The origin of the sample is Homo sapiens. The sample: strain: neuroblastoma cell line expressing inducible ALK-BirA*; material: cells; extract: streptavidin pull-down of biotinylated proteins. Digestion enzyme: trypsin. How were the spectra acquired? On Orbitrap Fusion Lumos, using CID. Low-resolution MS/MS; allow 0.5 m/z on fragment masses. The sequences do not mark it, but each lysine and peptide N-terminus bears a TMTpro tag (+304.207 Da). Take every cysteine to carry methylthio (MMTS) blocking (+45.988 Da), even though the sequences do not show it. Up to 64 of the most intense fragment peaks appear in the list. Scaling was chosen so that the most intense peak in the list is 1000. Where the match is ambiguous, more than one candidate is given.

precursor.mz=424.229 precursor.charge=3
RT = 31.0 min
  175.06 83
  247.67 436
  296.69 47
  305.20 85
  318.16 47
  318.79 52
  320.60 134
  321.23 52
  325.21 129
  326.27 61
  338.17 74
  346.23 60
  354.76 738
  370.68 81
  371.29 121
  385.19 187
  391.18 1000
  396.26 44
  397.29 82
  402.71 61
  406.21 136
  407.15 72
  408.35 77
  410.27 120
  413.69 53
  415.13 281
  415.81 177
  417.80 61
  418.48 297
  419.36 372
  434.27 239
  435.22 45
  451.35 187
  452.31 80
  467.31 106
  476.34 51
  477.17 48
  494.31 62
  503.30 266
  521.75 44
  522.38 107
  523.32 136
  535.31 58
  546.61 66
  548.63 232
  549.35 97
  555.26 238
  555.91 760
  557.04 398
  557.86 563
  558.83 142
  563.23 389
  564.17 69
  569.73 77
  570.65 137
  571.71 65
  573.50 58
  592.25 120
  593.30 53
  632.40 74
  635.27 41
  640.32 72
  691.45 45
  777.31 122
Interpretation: EEVDRYR - high, 99%
Modifications: only the fixed ones; Formula: C48[13C]7H88N14[15N]2O18; Calculated monoisotopic mass: 1269.6638 Da; Matched intensity: 35%; Cleavages seen: 6 of 6; Protein: Acetyl-CoA carboxylase 1 (ACACA, Q13085); Location: 729-735; Organism: Homo sapiens
Fragment annotation: 175.06 (y(1)), 247.67 (y(3)(2+)), 305.20 (y(4)(2+)), 338.17 (y(2)), 354.76 (y(5)(2+)), 406.21 (a(1)), 410.27 (y(6)-H2O(2+)), 418.48 (prec-H2O(3+)), 419.36 (y(6)(2+)), 434.27 (b(1)), 435.22 (b(1)+i), 467.31 (b(5)(2+)), 494.31 (y(3)), 535.31 (a(2)), 548.63 (b(6)(2+)), 563.23 (b(2)), 564.17 (b(2)+i), 777.31 (b(4))